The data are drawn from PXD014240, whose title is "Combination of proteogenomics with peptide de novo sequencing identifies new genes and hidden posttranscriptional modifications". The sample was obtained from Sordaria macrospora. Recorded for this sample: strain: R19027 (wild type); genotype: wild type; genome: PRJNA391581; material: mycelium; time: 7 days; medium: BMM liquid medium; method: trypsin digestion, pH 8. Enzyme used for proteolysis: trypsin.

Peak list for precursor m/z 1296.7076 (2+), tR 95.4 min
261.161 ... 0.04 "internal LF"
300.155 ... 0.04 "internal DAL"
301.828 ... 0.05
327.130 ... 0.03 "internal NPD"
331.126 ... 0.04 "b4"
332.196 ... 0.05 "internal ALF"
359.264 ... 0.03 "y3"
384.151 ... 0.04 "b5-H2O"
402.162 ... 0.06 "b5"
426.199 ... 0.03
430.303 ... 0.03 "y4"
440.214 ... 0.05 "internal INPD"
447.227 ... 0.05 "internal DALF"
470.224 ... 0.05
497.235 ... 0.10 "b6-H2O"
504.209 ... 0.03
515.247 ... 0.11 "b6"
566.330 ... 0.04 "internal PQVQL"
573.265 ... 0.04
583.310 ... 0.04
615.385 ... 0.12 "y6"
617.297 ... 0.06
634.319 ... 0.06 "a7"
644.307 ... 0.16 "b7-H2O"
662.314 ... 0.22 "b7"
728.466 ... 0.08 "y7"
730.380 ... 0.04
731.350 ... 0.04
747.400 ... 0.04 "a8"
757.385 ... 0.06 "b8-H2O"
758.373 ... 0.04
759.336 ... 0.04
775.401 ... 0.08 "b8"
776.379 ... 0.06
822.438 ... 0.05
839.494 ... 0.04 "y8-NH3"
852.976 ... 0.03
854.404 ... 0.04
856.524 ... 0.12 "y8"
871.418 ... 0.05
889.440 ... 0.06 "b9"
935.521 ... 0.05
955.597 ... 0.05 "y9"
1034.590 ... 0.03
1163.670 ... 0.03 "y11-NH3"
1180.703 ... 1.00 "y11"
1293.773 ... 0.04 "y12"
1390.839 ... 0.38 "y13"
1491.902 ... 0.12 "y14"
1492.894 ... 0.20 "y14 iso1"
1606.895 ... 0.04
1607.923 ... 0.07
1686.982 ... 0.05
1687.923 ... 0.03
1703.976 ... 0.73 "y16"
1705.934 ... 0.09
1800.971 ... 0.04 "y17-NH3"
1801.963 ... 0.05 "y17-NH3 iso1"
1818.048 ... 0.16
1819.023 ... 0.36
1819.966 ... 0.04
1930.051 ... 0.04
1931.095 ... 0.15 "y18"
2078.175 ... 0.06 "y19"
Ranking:
* GSADALFINPDTPIPQVQLGQALVK | 99%
Modifications: none; Molecular formula: C117H190N30O36; Error: +1.8 ppm; Cleavages seen: 16 of 24; Source protein: Enoyl reductase (ER) domain-containing protein (SMACR_06578, A0A8S8ZW39); Position in protein: 41-65; Taxon: Sordaria macrospora; Stretches of unproven order: G1-D4, P10-D11, P15-Q16, G20-Q21, L23-K25